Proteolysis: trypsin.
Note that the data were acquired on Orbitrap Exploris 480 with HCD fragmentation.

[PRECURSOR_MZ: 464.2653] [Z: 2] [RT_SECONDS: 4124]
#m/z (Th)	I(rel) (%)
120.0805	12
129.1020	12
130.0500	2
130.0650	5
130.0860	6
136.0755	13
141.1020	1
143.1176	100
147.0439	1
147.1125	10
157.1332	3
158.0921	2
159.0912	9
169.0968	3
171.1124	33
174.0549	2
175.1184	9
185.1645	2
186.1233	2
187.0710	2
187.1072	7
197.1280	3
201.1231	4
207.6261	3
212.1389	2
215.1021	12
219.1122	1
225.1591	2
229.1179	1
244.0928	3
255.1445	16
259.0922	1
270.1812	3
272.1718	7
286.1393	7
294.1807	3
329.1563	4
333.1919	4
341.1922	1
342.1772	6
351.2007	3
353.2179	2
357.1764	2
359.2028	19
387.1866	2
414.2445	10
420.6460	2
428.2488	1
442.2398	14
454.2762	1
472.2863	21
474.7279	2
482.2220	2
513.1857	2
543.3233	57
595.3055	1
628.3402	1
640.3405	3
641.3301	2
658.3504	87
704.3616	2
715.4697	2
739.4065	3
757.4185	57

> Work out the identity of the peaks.
175.1184 [y1]; 272.1718 [y2]; 359.2028 [y3]; 472.2863 [y4]; 543.3233 [y5]; 658.3504 [y6]; 757.4185 [y7]; 171.1124 [b2]; 270.1812 [b3]; 158.0921 [y1-NH3]; 255.1445 [y2-NH3]; 341.1922 [y3-H2O]; 342.1772 [y3-NH3]; 454.2762 [y4-H2O]; 640.3405 [y6-H2O]; 641.3301 [y6-NH3]; 739.4065 [y7-H2O]; 143.1176 [a2]; 187.0710 [internal-DA]; 187.1072 [internal-VD-CO]; 201.1231 [internal-LS]; 215.1021 [internal-VD]; 286.1393 [internal-VDA]; 387.1866 [internal-DALS]

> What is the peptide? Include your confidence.
GIVDALSPR (confident)

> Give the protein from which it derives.
CG-1 domain-containing protein (AXG93_3016s1380, A0A176WCI9), residues 432 to 440.

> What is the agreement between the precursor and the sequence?
With a calculated m/z of 464.2665, the error comes to -2.7 ppm.

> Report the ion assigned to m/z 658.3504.
The annotation at m/z 658.3504 is y6, which stands for the last 6 residues (DALSPR), charge 1+.

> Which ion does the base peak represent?
m/z 143.1176 = a2; the first 2 residues (GI), charge 1+, minus CO.